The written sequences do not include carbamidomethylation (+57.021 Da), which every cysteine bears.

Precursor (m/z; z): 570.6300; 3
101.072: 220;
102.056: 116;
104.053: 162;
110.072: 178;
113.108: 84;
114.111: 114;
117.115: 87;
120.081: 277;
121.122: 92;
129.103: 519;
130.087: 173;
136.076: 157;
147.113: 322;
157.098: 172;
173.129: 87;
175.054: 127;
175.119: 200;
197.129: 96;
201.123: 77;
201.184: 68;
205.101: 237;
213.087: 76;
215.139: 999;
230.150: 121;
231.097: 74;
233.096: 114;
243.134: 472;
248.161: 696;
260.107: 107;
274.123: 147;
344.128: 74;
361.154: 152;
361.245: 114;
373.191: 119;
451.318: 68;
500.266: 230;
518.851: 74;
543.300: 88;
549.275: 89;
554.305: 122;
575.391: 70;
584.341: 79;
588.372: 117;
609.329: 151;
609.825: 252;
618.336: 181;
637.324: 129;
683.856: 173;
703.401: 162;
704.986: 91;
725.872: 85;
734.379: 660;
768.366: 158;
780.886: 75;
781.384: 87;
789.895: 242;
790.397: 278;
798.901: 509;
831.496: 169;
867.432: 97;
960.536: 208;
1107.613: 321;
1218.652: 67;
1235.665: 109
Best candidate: IETMQFEKDNLITK
Certainty: high, 99%
Mods: none | Calculated mass: 1708.8706 Da | Error: -1.4 ppm | Intensity explained: 73% | Backbone bonds with an ion: 12 of 13 | Observed mass: 1708.868 Da
Peak labels:
| m/z | ion |
|---|---|
| 101.072 | imm Q |
| 102.056 | imm E |
| 104.053 | imm M |
| 120.081 | imm F |
| 129.103 | y1-H2O |
| 130.087 | y1-NH3 |
| 147.113 | y1 |
| 205.101 | internal TM-CO |
| 213.087 | internal ET-H2O |
| 215.139 | a2 |
| 230.150 | y2-H2O |
| 231.097 | internal ET |
| 233.096 | internal TM |
| 243.134 | b2 |
| 248.161 | y2 |
| 260.107 | internal MQ |
| 361.154 | internal TMQ |
| 361.245 | y3 |
| 554.305 | y9^2+ |
| 588.372 | y5 |
| 609.329 | y10-H2O^2+ |
| 609.825 | y10-NH3^2+ |
| 618.336 | y10^2+ |
| 683.856 | y11^2+ |
| 703.401 | y6 |
| 725.872 | y12-NH3^2+ |
| 734.379 | y12^2+ |
| 789.895 | y13-H2O^2+ |
| 790.397 | y13-H2O^2+ 13C |
| 798.901 | y13^2+ |
| 831.496 | y7 |
| 960.536 | y8 |
| 1107.613 | y9 |
| 1235.665 | y10 |

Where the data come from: The sample was taken from Homo sapiens. Recorded for this sample: material: kidney tissue; method: LC-MS/MS, Q Exactive HF. Proteolytic enzyme: trypsin. These are HCD spectra.